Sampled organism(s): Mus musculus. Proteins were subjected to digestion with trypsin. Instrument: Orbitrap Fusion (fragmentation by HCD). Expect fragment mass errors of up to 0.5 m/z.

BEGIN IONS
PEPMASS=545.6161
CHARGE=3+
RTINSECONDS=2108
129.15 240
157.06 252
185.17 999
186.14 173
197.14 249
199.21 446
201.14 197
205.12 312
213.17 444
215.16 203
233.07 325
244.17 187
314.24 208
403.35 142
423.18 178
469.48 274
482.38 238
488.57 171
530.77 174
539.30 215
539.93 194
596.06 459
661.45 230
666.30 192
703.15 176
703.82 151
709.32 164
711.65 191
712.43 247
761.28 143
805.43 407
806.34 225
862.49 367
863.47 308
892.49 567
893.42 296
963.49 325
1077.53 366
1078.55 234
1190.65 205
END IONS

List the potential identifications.
LVTMLNASGSTHFTR, 0.99

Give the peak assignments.
| m/z | ion |
|---|---|
| 423.18 | y3 |
| 805.43 | y7 |
| 403.35 | y7^2 |
| 892.49 | y8 |
| 963.49 | y9 |
| 482.38 | y9^2 |
| 1077.53 | y10 |
| 539.30 | y10^2 |
| 1190.65 | y11 |
| 596.06 | y11^2 |
| 761.28 | y14^2 |
| 213.17 | b2 |
| 314.24 | b3 |
| 157.06 | y1-18 |
| 185.17 | a2 |
| 661.45 | y5 or y12^2 |
| 806.34 | y7 13C |
| 893.42 | y8 13C |
| 1078.55 | y10 13C |

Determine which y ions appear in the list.
y3, y7, y8, y9, y10, y11 and y14.

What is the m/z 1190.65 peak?
Peak at m/z 1190.65, assigned y11: the last 11 residues (LNASGSTHFTR), charge 1+.